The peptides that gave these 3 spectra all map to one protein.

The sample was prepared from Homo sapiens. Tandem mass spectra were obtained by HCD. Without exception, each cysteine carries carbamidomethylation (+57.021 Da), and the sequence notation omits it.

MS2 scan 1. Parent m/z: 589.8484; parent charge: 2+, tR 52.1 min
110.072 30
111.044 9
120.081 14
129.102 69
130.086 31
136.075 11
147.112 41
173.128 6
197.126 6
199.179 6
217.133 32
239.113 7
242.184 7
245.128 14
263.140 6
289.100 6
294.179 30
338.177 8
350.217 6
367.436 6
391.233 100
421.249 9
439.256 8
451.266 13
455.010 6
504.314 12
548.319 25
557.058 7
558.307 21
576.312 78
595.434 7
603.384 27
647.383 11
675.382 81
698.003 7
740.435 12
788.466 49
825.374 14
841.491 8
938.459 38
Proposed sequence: [Gln->pyro-Glu]-QLITHVLPFK
Conf.: 99%
Peak identities:
110.072 30 immonium H
111.044 9 unassigned
120.081 14 immonium F
129.102 69 y1-18
130.086 31 y1-17
136.075 11 unassigned
147.112 41 y1
173.128 6 unassigned
197.126 6 a2
199.179 6 unassigned
217.133 32 int. PF-28
239.113 7 int. TH
242.184 7 unassigned
245.128 14 int. PF
263.140 6 unassigned
289.100 6 unassigned
294.179 30 y2
338.177 8 unassigned
350.217 6 int. HVL
367.436 6 unassigned
391.233 100 y3
421.249 9 y7(2+)
439.256 8 b4
451.266 13 int. ITHV
455.010 6 unassigned
504.314 12 y4
548.319 25 a5
557.058 7 unassigned
558.307 21 b5-18
576.312 78 b5
595.434 7 unassigned
603.384 27 y5
647.383 11 a6
675.382 81 b6
698.003 7 unassigned
740.435 12 unassigned
788.466 49 b7
825.374 14 unassigned
841.491 8 y7
938.459 38 unassigned

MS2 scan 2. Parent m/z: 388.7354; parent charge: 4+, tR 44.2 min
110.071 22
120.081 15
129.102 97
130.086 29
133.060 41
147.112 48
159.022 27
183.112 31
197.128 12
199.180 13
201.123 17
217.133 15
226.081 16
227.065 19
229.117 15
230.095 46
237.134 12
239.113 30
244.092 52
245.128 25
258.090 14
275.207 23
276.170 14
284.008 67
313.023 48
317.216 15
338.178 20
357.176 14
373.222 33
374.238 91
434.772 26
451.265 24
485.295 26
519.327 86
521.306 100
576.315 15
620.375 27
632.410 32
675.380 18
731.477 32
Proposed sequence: LDQLITHVLPFKK
Conf.: 99%
Peak identities:
110.071 22 immonium H
120.081 15 immonium F
129.102 97 y1-18
130.086 29 y1-17
133.060 41 unassigned
147.112 48 y1
159.022 27 unassigned
183.112 31 unassigned
197.128 12 unassigned
199.180 13 unassigned
201.123 17 a2
217.133 15 unassigned
226.081 16 unassigned
227.065 19 unassigned
229.117 15 b2
230.095 46 unassigned
237.134 12 unassigned
239.113 30 unassigned
244.092 52 unassigned
245.128 25 unassigned
258.090 14 unassigned
275.207 23 y2
276.170 14 unassigned
284.008 67 unassigned
313.023 48 unassigned
317.216 15 unassigned
338.178 20 int. THV
357.176 14 b3
373.222 33 int. PFK
374.238 91 unassigned
434.772 26 y7(2+)
451.265 24 int. ITHV
485.295 26 y8(2+)
519.327 86 y4
521.306 100 unassigned
576.315 15 unassigned
620.375 27 unassigned
632.410 32 y5
675.380 18 unassigned
731.477 32 y6

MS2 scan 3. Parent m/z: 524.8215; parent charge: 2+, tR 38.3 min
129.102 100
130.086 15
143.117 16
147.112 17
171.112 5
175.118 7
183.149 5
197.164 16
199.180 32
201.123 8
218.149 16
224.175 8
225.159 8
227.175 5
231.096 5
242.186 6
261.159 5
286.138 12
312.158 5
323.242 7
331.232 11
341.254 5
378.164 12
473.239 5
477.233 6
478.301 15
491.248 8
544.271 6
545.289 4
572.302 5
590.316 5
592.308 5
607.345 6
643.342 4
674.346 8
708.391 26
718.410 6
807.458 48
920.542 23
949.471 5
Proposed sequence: KLVTEFLAK
Conf.: 99%
Peak identities:
129.102 100 y1-18
130.086 15 y1-17
143.117 16 unassigned
147.112 17 y1
171.112 5 unassigned
175.118 7 unassigned
183.149 5 unassigned
197.164 16 unassigned
199.180 32 unassigned
201.123 8 y2-17
218.149 16 y2
224.175 8 b2-18
225.159 8 b2-17
227.175 5 unassigned
231.096 5 int. TE
242.186 6 b2
261.159 5 int. FL
286.138 12 unassigned
312.158 5 unassigned
323.242 7 b3-18
331.232 11 y3
341.254 5 b3
378.164 12 int. TEF
473.239 5 unassigned
477.233 6 int. VTEF
478.301 15 y4
491.248 8 int. TEFL
544.271 6 unassigned
545.289 4 unassigned
572.302 5 unassigned
590.316 5 y5-17
592.308 5 unassigned
607.345 6 y5
643.342 4 unassigned
674.346 8 unassigned
708.391 26 y6
718.410 6 b6
807.458 48 y7
920.542 23 y8
949.471 5 unassigned

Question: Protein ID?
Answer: All-trans-retinol dehydrogenase [NAD(+)] ADH7 (ADH7, P40394).

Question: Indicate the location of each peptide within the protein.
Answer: KLVTEFLAK (342-350), LDQLITHVLPFKK (354-366), QLITHVLPFK (356-365).

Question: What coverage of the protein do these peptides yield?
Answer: 22 of 386 residues; coverage 6%.